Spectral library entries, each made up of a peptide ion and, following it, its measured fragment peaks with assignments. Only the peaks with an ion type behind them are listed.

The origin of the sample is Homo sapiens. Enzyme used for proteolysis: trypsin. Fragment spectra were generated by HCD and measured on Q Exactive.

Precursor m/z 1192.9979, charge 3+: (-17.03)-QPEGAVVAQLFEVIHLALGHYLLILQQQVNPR
101.072 1 Q immonium
102.056 1 E immonium
110.072 3 H immonium
120.081 3 F immonium
136.076 2 Y immonium
175.120 2 y1
181.098 2 a2
187.072 19 EG internal
199.145 1 VV internal
200.103 1 AQ internal
209.092 13 b2
212.103 1 NP internal
228.135 2 QV internal
240.098 1 EGA-H2O internal
251.150 2 IH internal
255.146 1 y2-NH3
258.109 5 EGA internal
261.160 1 LF internal
272.172 8 y2
299.171 2 VAQ internal
313.188 1 AQL internal
338.135 10 b3
367.163 1 a4
369.190 1 y3-NH3
376.188 1 FEV internal
377.147 3 b4-H2O
386.216 6 y3
395.157 57 b4
412.257 1 VAQL internal
438.200 17 a5
448.184 3 b5-H2O
466.195 100 b5
485.283 3 y4
489.273 1 LFEV internal
537.269 15 a6
547.252 1 b6-H2O
565.264 41 b6
613.343 3 y5
646.320 1 b7-H2O
664.333 11 b7
735.369 3 b8
741.403 4 y6
869.462 6 y7
976.510 3 b10
982.546 9 y8
1057.107 6 y18(2+)
1095.631 7 y9
1113.654 4 y19(2+)
1163.182 2 y20(2+)
1185.142 1 b22(2+)
1208.716 5 y10
1227.703 3 y21(2+)
1298.231 1 b24(2+)
1301.240 7 y22(2+)
1321.799 5 y11
1357.783 6 y23(2+)
1413.302 5 y24-NH3(2+)
1421.817 3 y24(2+)
1422.314 6 y24(2+) 13C
1448.827 1 y25-NH3(2+)
1457.333 13 y25(2+)
1457.832 27 y25(2+) 13C
1484.863 4 y12
1506.870 11 y26(2+)
1556.397 2 y27(2+)
1556.902 6 y27(2+) 13C
1621.917 3 y13
1678.944 6 y14
1792.024 3 y15
1863.063 5 y16
1976.135 2 y17
2113.219 2 y18
Estimated probability: 0.99

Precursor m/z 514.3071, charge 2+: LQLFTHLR
101.072 11 Q immonium
110.072 84 H immonium
120.081 74 F immonium
158.093 7 y1-NH3
175.119 51 y1
214.155 14 a2
223.156 12 HL-CO internal
225.124 31 b2-NH3
233.165 9 LF-CO internal
239.114 7 TH internal
242.150 92 b2
251.151 19 HL internal
261.159 5 LF internal
288.204 15 y2
337.193 6 y5(2+)
355.234 10 b3
393.736 6 y6(2+)
425.263 16 y3
448.760 23 y7-H2O(2+)
449.252 21 y7-NH3(2+)
499.266 5 LFTH internal
509.287 5 y4-NH3
526.312 32 y4
656.354 5 y5-NH3
673.380 67 y5
769.438 5 y6-NH3
786.465 100 y6
897.490 11 y7-NH3
914.520 5 y7
Estimated probability: 0.99

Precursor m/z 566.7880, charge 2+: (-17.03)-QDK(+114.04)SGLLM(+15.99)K
101.072 16 Q immonium
129.103 100 y1-H2O
130.087 50 y1-NH3
147.113 69 y1
230.150 30 y2-CH4SO
276.138 11 y2-H2O
294.148 50 y2
343.235 15 y3-CH4SO
407.233 27 y3
453.758 7 y7(2+)
469.206 13 b3
513.341 17 y5-CH4SO
520.319 8 y4
534.789 11 prec-CH4SO(2+)
577.339 26 y5
600.373 23 y6-CH4SO
664.372 34 y6
726.346 7 b6
Estimated probability: 0.99

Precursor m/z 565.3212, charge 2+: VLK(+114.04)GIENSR
175.119 16 y1
185.165 45 a2
213.160 13 b2
376.194 15 y3
455.299 21 b3
459.244 27 y7(2+)
505.238 20 y4
515.786 19 y8(2+)
618.324 14 y5
675.344 100 y6
917.482 39 y7
Estimated probability: 0.99

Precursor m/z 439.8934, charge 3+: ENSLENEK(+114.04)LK
102.056 83 a1
129.103 87 y1-H2O
130.087 62 y1-NH3
147.113 100 y1
226.083 73 b2-H2O
242.187 9 y2-H2O
244.093 24 b2
260.197 71 y2
313.115 41 b3-H2O
331.125 13 b3
426.198 9 b4-H2O
502.336 41 y3
631.379 19 y4
745.421 26 y5
874.465 18 y6
Estimated probability: 0.99

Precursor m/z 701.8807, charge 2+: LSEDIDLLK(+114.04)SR
102.056 25 E immonium
112.088 5 R-NH3 immonium
158.093 8 y1-NH3
173.129 45 a2
175.119 41 y1
183.113 34 b2-H2O
189.088 12 SE-CO internal
199.072 12 SE-H2O internal
199.181 14 LL-CO internal
201.124 64 b2
217.082 23 SE internal
227.066 5 ED-H2O internal
227.176 10 LL internal
229.119 21 DI internal
245.078 27 ED internal
262.152 44 y2
312.155 20 b3-H2O
314.099 5 SED-H2O internal
330.166 6 b3
332.110 54 SED internal
342.203 7 IDL internal
344.147 10 DID internal
417.199 6 a4
427.184 13 b4-H2O
445.194 40 b4
473.187 6 EDID internal
504.291 67 y3
617.379 53 y4
673.304 8 b6
730.459 60 y5
845.487 100 y6
958.569 30 y7
1073.599 37 y8
1202.636 13 y9
1289.675 8 y10
Estimated probability: 0.99